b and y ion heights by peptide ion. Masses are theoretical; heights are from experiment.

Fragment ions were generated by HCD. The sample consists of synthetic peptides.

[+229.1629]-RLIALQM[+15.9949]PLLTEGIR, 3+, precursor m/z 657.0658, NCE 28
-----
    175.119   170 "y1"
    288.203   20 "y2"
    306.723   20 "b3++"
    342.242   30 "b4++"
    345.224   210 "y3"
    398.784   90 "b5++"
    449.771   240 "y8++"
    462.813   579 "b6++"
    474.267   50 "y4"
    523.289   90 "y9++"
    536.331   999 "b7++"
    575.315   220 "y5"
    584.857   30 "b8++"
    587.318   20 "y10++"
    641.399   280 "b9++"
    683.477   20 "b4"
    688.399   240 "y6"
    697.941   120 "b10++"
    748.465   40 "b11++"
    796.561   60 "b5"
    801.483   70 "y7"
    812.987   100 "b12++"
    841.497   80 "b13++"
    898.039   20 "b14++"
    898.536   519 "y8"
    924.619   70 "b6"
    1045.571   60 "y9"
    1071.655   40 "b7"
-----

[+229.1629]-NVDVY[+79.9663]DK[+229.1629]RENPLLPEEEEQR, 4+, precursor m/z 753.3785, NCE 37
-----
    175.119   260 "y1"
    303.178   390 "y2"
    344.213   110 "b1"
    432.220   120 "y3"
    443.282   90 "b2"
    458.704   290 "y7++"
    510.269   140 "b8+++"
    553.283   80 "b9+++"
    558.308   390 "b3"
    561.263   120 "y4"
    591.298   390 "b10+++"
    623.648   90 "b11+++"
    657.377   90 "b4"
    661.343   420 "b12+++"
    666.027   699 "y14+++"
    686.849   70 "b7++"
    690.305   130 "y5"
    699.038   599 "b13+++"
    704.369   40 "y15+++"
    774.403   80 "b15+++"
    818.402   130 "y17+++"
    819.348   110 "y6"
    860.431   70 "b17+++"
    886.443   80 "b10++"
    889.767   40 "y19+++"
    903.446   70 "b18+++"
    916.401   999 "y7"
    946.132   100 "b19+++"
    991.511   60 "b12++"
    1015.434   250 "b6"
    1029.485   160 "y8"
    1048.053   90 "b13++"
    1239.622   120 "y10"
-----

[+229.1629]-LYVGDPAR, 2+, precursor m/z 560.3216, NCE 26
-----
    175.119   80 "y1"
    343.209   999 "y3"
    343.254   60 "b1"
    506.318   30 "b2"
    605.386   30 "b3"
    614.326   10 "y6"
    777.434   929 "b5"
    945.524   30 "b7"
-----

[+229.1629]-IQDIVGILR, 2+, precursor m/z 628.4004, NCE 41
-----
    175.119   879 "y1"
    288.203   100 "y2"
    343.254   310 "b1"
    401.287   40 "y3"
    458.309   120 "y4"
    471.313   150 "b2"
    557.377   100 "y5"
    586.340   999 "b3"
    670.461   659 "y6"
    699.424   420 "b4"
    785.488   110 "y7"
    798.492   160 "b5"
    855.514   569 "b6"
    913.547   210 "y8"
    968.598   110 "b7"
-----

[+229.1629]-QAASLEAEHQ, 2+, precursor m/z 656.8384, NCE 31
-----
    147.076   120 "y1"
    284.135   749 "y2"
    358.229   130 "b1"
    413.178   100 "y3"
    429.266   70 "b2"
    484.215   120 "y4"
    500.303   100 "b3"
    583.804   819 "b9++"
    587.335   140 "b4"
    613.258   30 "y5"
    700.419   170 "b5"
    813.374   20 "y7"
    829.462   380 "b6"
    884.411   20 "y8"
    900.499   320 "b7"
    955.448   40 "y9"
    1029.541   999 "b8"
    1166.600   30 "b9"
-----

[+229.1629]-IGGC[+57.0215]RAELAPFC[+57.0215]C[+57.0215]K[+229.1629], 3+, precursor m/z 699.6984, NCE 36
-----
    343.254   190 "b1"
    348.672   70 "y3++"
    376.276   240 "y1"
    387.218   140 "b5++"
    400.276   40 "b2"
    422.206   40 "y4++"
    422.737   20 "b6++"
    457.297   50 "b3"
    470.733   330 "y5++"
    487.258   440 "b7++"
    506.251   50 "y6++"
    536.306   320 "y2"
    543.800   270 "b8++"
    579.319   430 "b9++"
    617.328   70 "b4"
    627.845   130 "b10++"
    696.337   460 "y3"
    701.379   100 "b11++"
    740.884   30 "y10++"
    773.429   30 "b5"
    781.394   70 "b12++"
    820.899   20 "y11++"
    843.405   270 "y4"
    849.410   50 "y12++"
    861.410   50 "b13++"
    877.921   420 "y13++"
    940.458   999 "y5"
    973.509   110 "b7"
    1011.495   230 "y6"
    1086.593   110 "b8"
    1124.579   150 "y7"
    1157.630   290 "b9"
    1253.622   40 "y8"
    1324.659   70 "y9"
    1401.751   50 "b11"
    1561.782   10 "b12"
-----

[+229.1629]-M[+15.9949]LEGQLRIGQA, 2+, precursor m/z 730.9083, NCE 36
-----
    218.114   189 "y2"
    275.135   243 "y3"
    388.219   108 "y4"
    490.290   162 "b2"
    537.302   324 "b7++"
    544.320   297 "y5"
    593.844   54 "b8++"
    619.332   243 "b3"
    622.355   108 "b9++"
    676.354   81 "b4"
    686.384   324 "b10++"
    785.463   108 "y7"
    804.412   378 "b5"
    842.484   999 "y8"
    917.496   108 "b6"
    971.527   405 "y9"
    1243.703   297 "b9"
-----